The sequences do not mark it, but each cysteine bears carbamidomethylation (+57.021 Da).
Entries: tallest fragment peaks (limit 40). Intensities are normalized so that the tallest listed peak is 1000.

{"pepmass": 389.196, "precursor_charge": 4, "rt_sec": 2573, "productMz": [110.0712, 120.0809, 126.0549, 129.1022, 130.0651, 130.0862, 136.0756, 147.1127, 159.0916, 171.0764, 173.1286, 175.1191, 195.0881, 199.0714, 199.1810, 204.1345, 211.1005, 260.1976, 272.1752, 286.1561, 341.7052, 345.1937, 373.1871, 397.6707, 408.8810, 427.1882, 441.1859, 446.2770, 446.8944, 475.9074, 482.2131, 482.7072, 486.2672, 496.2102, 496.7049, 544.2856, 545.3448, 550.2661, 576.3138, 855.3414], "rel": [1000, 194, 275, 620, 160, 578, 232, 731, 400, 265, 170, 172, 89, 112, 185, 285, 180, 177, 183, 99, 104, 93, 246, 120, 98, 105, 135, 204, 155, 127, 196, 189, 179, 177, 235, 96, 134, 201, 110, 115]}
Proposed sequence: QSGGHGQYGHVWIK - 0.99
Modified residues: none
Molecular formula: C70H100N22O19
Matched intensity: 60%
Backbone bonds with an ion: 9 of 13
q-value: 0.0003
Species: Dehalobacter restrictus
Residues the ladder does not order: G6-G9
Fragment assignments:
ion	m/z
imm H	110.0712
y1-H2O	129.1022
y1-NH3	130.0862
imm Y	136.0756
y1	147.1127
imm W	159.0916
internal GH	195.0881
b2-NH3	199.0714
y2	260.1976
internal VW	286.1561
y5²⁺	341.7052
y10³⁺	408.8810
y3	446.2770
y12³⁺	446.8944
y13³⁺	475.9074
b10-H2O²⁺	496.2102
b10-NH3²⁺	496.7049
y9²⁺	544.2856
y4	545.3448
b9-NH3	855.3414

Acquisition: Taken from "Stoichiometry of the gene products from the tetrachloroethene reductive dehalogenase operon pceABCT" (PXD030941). The sample derives from Dehalobacter restrictus. Cell-free extracts and soluble and membrane fractions from cultures grown on H2 with tetrachloroethene were analysed by discovery shotgun proteomics. These runs guided peptide selection for a targeted, heavy-peptide quantification. For digestion, trypsin was used. Instrument: Orbitrap Exploris 480; fragmentation: HCD.